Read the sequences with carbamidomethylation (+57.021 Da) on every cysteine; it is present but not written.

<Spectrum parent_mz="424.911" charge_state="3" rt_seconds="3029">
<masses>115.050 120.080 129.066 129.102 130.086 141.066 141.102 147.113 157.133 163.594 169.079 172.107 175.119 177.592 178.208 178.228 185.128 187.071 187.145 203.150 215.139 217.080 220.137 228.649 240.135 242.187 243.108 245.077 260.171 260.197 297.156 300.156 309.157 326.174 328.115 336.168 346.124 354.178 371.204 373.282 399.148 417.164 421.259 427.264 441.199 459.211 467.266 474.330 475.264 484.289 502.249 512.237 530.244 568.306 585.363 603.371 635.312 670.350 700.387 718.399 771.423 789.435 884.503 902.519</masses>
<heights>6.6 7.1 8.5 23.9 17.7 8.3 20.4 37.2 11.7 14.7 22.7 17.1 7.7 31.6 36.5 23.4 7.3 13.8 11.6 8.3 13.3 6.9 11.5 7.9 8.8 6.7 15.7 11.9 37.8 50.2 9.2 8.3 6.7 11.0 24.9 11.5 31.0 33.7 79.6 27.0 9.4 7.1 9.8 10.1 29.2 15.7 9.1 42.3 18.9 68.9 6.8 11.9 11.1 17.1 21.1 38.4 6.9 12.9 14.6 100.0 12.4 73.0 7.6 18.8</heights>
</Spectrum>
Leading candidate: K[GG]QLADETLLK
Certainty: 0.99
Molecular formula: C55H97N15O19
Calculated mass: 1271.7085 Da
Protein: Lamin-B1 (LMNB1, P20700)
Residues: 182-191
Observed mass: 1271.711 Da
Annotation: 129.102 y(1)-H2O; 130.086 y(1)-NH3; 147.113 y(1); 157.133 LA-CO internal; 177.592 b(2)-NH3^2; 185.128 LA internal; 187.071 AD internal; 187.145 y(3)^2; 215.139 TL internal; 217.080 DE-CO internal; 242.187 y(2)-H2O; 245.077 DE internal; 260.197 y(2); 300.156 LAD internal; 328.115 DET-H2O internal; 346.124 DET internal; 354.178 b(2)-NH3; 371.204 b(2); 373.282 y(3); 417.164 ADET internal; 459.211 DETL internal; 467.266 b(3)-NH3; 474.330 y(4); 484.289 b(3); 585.363 y(5)-H2O; 603.371 y(5); 670.350 b(5); 700.387 y(6)-H2O; 718.399 y(6); 771.423 y(7)-H2O; 789.435 y(7); 884.503 y(8)-H2O; 902.519 y(8)

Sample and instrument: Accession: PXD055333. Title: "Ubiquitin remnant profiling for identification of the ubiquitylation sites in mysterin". Sample from Homo sapiens. The sample: strain: HEK293T; material: cells; extract: K-ε-GG ubiquitin remnant peptide enrichment. Peptides were produced with trypsin as the protease. MS2 spectra: HCD, acquired on Orbitrap Fusion Lumos.